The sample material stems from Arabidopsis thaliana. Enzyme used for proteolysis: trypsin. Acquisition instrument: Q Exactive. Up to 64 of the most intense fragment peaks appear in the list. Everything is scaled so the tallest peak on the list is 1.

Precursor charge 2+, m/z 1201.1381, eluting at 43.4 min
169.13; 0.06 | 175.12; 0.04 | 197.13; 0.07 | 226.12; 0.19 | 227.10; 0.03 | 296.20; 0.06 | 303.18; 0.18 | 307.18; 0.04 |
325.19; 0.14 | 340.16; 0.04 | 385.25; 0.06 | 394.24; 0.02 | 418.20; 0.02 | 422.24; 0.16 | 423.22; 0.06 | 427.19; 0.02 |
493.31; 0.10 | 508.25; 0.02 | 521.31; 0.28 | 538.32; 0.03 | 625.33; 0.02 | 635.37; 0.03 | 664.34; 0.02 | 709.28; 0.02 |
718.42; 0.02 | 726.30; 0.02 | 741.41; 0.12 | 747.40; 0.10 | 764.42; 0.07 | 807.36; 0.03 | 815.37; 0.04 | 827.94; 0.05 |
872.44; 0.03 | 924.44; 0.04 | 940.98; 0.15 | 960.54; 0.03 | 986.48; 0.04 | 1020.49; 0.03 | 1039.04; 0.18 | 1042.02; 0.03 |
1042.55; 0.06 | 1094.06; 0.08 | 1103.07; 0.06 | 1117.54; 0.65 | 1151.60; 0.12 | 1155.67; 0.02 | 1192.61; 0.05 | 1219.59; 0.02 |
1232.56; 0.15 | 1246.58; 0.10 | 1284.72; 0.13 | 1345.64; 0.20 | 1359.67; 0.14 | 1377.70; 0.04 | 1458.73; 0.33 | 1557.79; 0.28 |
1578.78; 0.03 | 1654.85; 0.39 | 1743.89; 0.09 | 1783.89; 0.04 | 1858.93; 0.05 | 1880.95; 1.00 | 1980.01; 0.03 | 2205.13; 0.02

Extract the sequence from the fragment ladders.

Converting the precursor at m/z 1201.1381 (2+) to neutral mass gives 2400.262 Da.

Here is the y series, read from the C-terminus and starting from water plus a proton (19.018):
y1 175.12: +156.10 = R
y2 303.18: +128.06 = Q
y3 418.20: +115.02 = D
y5 664.34: +246.14 = a gap (could be F + V, in either order)
y 1020.49: +356.15 = an unassigned stretch
y 1117.54: +97.05 = P
y 1246.58: +129.04 = E
y 1359.67: +113.09 = L/I
y 1458.73: +99.06 = V
y 1557.79: +99.06 = V
y 1654.85: +97.06 = P
y 1783.89: +129.04 = E
y 1880.95: +97.06 = P
y 1980.01: +99.06 = V
y 2205.13: +225.12 = a gap (could be P + Q, in either order)
Intact peptide (MH+) less the final y ion: 196.14 = a gap (could be P + V, in either order)

Here is the b series, read from the N-terminus and starting from a proton (1.007):
b2 197.13: +196.12 = a gap (could be P + V, in either order)
b3 325.19: +128.06 = Q
b4 422.24: +97.05 = P
b5 521.31: +99.07 = V
b7 747.40: +226.09 = a gap (could be E + P, in either order)
b 1155.67: +408.27 = an unassigned stretch
b 1284.72: +129.05 = E

These steps get as far as <196.12>QPVPEPVVLEP<356.15><246.14>DQR, leaving the gaps open. L stands for leucine or isoleucine, which have the same mass.

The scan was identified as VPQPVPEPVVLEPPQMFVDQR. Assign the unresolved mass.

196.12 Da is VP, whose residues add up to 196.121.
356.15 Da is PQM, whose residues add up to 356.152.
246.14 Da is FV, whose residues add up to 246.137.
The peptide's calculated mass is 2400.251 Da.

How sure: confident
Matched peaks: 175.12 -> y1 | 303.18 -> y2 | 418.20 -> y3 | 664.34 -> y5 | 1020.49 -> y8 | 1117.54 -> y9 | 1246.58 -> y10 | 1359.67 -> y11 | 1458.73 -> y12 | 1557.79 -> y13 | 1654.85 -> y14 | 827.94 -> y14^2 | 1783.89 -> y15 | 1880.95 -> y16 | 940.98 -> y16^2 | 1980.01 -> y17 | 1039.04 -> y18^2 | 2205.13 -> y19 | 1103.07 -> y19^2 | 1151.60 -> y20^2 | 197.13 -> b2 | 325.19 -> b3 | 422.24 -> b4 | 521.31 -> b5 | 747.40 -> b7 | 1155.67 -> b11 | 1284.72 -> b12 | 1094.06 -> y19-H2O^2 | 307.18 -> b3-H2O | 169.13 -> a2 | 394.24 -> a4 | 493.31 -> a5 | 1192.61 -> precursor-NH3^2 | 226.12 -> internal-PQ | 227.10 -> internal-PE | 296.20 -> internal-PVV | 423.22 -> internal-PVPE | 538.32 -> internal-PVVLE | 635.37 -> internal-PEPVVL